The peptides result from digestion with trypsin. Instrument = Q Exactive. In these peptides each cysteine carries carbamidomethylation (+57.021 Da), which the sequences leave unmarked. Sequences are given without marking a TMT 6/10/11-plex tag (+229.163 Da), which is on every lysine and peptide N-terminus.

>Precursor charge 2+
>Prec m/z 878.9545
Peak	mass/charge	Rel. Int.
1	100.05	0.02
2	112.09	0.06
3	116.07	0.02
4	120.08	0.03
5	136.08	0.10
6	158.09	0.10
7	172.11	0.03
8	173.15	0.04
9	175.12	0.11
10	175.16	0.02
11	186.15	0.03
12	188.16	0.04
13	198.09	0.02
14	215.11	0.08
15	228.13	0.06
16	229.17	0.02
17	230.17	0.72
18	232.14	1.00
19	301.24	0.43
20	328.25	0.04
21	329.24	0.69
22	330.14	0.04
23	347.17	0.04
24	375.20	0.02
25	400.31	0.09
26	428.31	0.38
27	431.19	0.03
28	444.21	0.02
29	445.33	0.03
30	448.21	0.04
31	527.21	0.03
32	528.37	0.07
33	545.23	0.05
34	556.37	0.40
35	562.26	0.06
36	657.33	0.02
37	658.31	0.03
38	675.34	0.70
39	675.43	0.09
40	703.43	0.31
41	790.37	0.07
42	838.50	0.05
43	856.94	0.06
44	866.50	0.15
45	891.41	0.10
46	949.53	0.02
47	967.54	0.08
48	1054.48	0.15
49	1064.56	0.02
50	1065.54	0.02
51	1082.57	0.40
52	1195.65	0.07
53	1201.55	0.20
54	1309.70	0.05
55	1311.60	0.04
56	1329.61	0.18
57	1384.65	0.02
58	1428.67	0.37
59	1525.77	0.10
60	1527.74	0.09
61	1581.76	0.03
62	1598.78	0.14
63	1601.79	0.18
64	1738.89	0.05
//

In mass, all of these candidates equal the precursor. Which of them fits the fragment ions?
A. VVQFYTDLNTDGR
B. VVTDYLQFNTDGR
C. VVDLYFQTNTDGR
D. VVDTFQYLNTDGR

Option: A; peptide: VVQFYTDLNTDGR. Looking at matched b and y ions, we get 22 for A, 12 for B, 12 for C and 14 for D.

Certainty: very strong
Explained peaks: y2 232.14, tag ion 230.17, y6 675.34, b1 329.24, a1 301.24, b3 556.37, b7 1082.57, b2 428.31, y12 1428.67, b4 703.43, y10 1201.55, y11 1329.61, b5 866.50, y9 1054.48, y1 175.12, y8 891.41, b11 1525.77, y1-NH3 158.09, imm Y 136.08, a2 400.31, y2-NH3 215.11, b6 967.54, a3 528.37, b8 1195.65, y7 790.37, int VQ 228.13, imm R-NH3 112.09, y5 562.26, y5-NH3 545.23, b9 1309.70, a5 838.50, y3 347.17, y11-H2O 1311.60, y4 448.21, y3-NH3 330.14, imm F 120.08, y4-NH3 431.19, y6-NH3 658.31, int FYTD 527.21, b6-H2O 949.53, y6-H2O 657.33, int VQF 375.20, b7-NH3 1065.54, int TDLN 444.21, b7-H2O 1064.56